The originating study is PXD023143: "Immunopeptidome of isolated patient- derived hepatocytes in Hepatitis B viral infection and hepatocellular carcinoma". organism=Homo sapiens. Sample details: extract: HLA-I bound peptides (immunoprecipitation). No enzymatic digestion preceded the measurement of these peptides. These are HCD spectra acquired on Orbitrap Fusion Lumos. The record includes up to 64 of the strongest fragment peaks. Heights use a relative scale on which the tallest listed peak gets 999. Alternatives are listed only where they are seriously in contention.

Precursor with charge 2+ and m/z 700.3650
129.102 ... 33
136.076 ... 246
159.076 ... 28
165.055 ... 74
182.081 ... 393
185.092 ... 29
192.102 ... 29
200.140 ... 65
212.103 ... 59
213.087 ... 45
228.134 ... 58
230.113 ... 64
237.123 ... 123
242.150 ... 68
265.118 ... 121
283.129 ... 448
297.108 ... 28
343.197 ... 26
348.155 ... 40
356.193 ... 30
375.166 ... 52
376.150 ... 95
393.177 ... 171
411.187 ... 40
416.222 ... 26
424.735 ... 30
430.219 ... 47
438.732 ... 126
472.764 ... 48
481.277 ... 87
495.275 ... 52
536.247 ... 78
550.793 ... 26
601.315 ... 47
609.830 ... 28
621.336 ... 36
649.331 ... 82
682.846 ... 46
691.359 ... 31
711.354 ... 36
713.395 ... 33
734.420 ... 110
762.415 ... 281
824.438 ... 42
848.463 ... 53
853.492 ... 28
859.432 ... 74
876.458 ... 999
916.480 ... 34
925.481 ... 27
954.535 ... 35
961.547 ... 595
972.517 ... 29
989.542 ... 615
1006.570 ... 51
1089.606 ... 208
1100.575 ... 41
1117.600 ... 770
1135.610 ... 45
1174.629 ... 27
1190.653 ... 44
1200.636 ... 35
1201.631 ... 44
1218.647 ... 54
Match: YTDRLLNIQTY
Probability: 0.99
PTMs: none; Chemical formula: C63H98N16O20; Monoisotopic mass: 1398.7143 Da; Precursor neutral mass: 1398.715 Da
Interpreted peaks: 136.076 [Y immonium], 182.081 [y1], 200.140 [internal-LN-28], 212.103 [internal-QT-18], 228.134 [internal-LN], 230.113 [internal-QT], 237.123 [a2], 242.150 [internal-IQ], 265.118 [b2], 283.129 [y2], 343.197 [internal-IQT], 356.193 [internal-NIQ], 393.177 [y3-18], 411.187 [y3], 430.219 [b7-17^2], 438.732 [b7^2], 495.275 [b8^2], 536.247 [b4], 550.793 [b9-17^2], 601.315 [b10-17^2], 609.830 [b10^2], 621.336 [a5], 649.331 [b5], 691.359 [parent-18^2], 734.420 [a6], 762.415 [b6], 848.463 [a7], 859.432 [b7-17], 876.458 [b7], 961.547 [a8], 972.517 [b8-17], 989.542 [b8], 1089.606 [a9], 1100.575 [b9-17], 1117.600 [b9], 1135.610 [y9], 1190.653 [a10], 1200.636 [b10-18], 1201.631 [b10-17], 1218.647 [b10]